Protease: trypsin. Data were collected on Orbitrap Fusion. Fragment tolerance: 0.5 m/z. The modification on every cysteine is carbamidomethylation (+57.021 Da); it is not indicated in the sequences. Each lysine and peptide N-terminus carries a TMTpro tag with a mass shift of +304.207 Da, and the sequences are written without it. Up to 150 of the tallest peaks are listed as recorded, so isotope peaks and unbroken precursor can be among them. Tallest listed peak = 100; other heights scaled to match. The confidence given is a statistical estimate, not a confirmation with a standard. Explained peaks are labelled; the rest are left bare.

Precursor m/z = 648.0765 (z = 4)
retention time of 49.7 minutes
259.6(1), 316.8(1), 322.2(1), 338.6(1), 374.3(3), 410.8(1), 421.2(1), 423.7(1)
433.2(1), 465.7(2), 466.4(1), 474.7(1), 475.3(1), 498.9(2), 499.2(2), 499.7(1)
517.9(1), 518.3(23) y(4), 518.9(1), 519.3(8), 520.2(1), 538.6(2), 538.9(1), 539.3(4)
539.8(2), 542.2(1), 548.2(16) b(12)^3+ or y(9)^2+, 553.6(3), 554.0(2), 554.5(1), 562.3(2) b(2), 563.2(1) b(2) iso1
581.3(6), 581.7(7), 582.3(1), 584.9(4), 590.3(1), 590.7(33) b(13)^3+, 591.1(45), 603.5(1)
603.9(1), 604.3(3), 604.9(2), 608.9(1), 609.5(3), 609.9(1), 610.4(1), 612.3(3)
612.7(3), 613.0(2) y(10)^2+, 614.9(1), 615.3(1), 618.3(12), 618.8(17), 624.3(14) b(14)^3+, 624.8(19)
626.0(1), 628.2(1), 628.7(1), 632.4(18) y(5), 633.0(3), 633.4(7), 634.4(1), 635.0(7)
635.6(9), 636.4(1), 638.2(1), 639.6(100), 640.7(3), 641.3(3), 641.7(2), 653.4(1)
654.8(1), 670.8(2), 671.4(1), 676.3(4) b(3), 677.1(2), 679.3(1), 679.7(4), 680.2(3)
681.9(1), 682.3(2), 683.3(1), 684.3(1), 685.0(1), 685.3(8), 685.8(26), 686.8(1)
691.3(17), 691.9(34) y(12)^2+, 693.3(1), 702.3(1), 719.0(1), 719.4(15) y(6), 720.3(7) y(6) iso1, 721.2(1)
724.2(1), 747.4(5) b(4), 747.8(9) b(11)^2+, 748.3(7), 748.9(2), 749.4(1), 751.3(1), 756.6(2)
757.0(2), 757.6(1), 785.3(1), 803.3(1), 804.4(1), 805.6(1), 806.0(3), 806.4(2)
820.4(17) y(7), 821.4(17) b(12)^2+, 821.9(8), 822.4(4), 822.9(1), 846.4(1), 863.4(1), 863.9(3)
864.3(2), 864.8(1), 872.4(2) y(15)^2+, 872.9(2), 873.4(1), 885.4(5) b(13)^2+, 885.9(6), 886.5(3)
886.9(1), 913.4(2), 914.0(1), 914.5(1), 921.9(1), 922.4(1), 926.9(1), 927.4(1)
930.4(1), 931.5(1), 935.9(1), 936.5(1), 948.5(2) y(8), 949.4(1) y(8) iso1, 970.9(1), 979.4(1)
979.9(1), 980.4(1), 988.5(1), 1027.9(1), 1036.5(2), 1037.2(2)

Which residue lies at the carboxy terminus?
Arginine (R)

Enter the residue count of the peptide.
20 residues long.

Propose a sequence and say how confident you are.
QENAVSHHTGEFQTSNPVFR (0.99)

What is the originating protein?
Protein-glutamine gamma-glutamyltransferase 4 (TGM4, A0A5F8AHV0), residues 18 to 37 (shared; other genes: 1).

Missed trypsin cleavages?
Zero missed sites.

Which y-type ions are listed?
y4, y5, y6, y7, y8, y10, y12 and y15.